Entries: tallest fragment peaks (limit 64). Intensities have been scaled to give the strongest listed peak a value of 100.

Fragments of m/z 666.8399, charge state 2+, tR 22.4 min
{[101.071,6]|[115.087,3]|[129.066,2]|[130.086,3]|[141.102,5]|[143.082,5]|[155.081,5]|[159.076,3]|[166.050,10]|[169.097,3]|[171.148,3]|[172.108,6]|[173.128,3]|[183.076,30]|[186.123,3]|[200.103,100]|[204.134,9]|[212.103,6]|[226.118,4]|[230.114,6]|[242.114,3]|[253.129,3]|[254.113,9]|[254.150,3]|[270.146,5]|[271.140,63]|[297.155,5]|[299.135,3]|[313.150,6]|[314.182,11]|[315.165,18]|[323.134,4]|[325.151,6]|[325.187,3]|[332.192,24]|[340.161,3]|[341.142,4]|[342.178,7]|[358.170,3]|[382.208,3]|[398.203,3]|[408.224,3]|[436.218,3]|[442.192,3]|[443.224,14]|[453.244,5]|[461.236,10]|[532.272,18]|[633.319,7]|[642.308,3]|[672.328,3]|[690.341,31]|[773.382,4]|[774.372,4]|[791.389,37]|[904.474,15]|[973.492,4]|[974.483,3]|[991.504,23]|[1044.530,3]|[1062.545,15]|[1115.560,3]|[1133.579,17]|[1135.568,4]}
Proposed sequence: none found
Observed mass: 1331.665 Da

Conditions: Source organism: Chlorella vulgaris. enzyme=trypsin. Instrument used: Q Exactive. Fragmentation used: HCD.